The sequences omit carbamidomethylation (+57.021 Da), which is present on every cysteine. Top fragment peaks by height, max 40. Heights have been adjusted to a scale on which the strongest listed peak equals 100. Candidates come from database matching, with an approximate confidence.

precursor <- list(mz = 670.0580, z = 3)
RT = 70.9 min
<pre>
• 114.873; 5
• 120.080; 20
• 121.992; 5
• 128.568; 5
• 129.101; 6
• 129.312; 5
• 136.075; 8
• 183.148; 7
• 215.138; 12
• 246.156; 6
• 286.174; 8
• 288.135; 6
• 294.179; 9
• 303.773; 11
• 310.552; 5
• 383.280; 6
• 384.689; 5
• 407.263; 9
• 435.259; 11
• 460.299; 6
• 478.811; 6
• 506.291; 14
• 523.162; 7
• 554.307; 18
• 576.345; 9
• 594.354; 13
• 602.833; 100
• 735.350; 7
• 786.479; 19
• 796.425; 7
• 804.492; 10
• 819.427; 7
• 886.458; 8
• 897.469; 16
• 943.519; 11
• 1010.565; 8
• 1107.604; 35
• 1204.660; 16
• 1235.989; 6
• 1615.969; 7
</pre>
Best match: QPLLAAPLPPLTEIIHER
P(correct): 90%
Modified residues: none
Chemical formula: C93H154N24O25
Calculated monoisotopic mass: 2007.1517 Da
Precursor mass error: +0.2 ppm
Explained intensity: 60%
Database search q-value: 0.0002
Order not shown by the fragments: Q1-A6, P7-L8, E13-I14, I15-R18
Fragment matches: 602.83 y10^2+; 1107.60 y9; 786.48 b8-H2O; 554.31 y4; 897.47 y7; 1204.66 y10; 506.29 b5-NH3; 594.35 b6; 215.14 internal-LT; 435.26 b4-NH3; 804.49 b8; 576.35 b6-H2O; 1010.57 y8; 796.43 y6

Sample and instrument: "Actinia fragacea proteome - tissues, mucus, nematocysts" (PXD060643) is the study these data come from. The sample was obtained from Actinia fragacea. Protein digestion was performed with trypsin. Measurements were performed with Q Exactive HF as the instrument.